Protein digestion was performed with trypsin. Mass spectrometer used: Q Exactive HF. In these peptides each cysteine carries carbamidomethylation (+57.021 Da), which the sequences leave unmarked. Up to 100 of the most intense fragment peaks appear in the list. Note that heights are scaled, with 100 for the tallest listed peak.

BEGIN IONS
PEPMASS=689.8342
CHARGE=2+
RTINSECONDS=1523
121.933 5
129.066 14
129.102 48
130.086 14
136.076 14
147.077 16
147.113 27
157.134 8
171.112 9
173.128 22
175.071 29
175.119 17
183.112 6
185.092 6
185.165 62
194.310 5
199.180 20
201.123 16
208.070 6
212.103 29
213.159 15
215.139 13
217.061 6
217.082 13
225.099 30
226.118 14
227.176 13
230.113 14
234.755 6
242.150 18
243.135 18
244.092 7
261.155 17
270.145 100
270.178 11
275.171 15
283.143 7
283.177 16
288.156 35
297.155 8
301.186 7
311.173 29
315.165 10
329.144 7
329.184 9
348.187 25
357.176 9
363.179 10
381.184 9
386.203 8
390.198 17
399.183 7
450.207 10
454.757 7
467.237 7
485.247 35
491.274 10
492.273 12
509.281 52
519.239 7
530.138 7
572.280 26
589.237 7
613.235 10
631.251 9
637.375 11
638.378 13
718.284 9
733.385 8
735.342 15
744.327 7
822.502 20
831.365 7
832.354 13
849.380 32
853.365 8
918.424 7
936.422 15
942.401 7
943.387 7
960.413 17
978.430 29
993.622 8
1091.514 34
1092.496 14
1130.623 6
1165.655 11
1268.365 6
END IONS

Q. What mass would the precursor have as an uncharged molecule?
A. The calculation (m/z − 1.00728) × 2 returns 1377.654 Da.

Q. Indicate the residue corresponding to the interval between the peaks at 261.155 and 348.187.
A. The match is serine (S): gap 87.032, residue mass 87.032.

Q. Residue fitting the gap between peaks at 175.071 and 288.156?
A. Gap: 113.085 | Match: leucine or isoleucine (L/I) | Residue mass: 113.084

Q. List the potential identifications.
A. SSILENYSHSNK, confident

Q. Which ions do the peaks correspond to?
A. 129.102: y1-18 | 130.086: y1-17 | 136.076: immonium Y | 147.077: a2 | 147.113: y1 | 175.071: b2 | 261.155: y2 | 270.145: b3-18 | 288.156: b3 | 348.187: y3 | 357.176: internal LEN | 467.237: y4-18 | 485.247: y4 | 572.280: y5 | 735.342: y6 | 831.365: y7-18 | 832.354: y7-17 | 849.380: y7 | 960.413: y8-18 | 978.430: y8 | 1091.514: y9

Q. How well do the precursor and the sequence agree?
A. +1.0 ppm, based on a calculated m/z of 689.8335.

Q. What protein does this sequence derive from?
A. FMN dependent NADH:quinone oxidoreductase (acpD, B4ETS1, Proteus mirabilis), residues 9 to 20.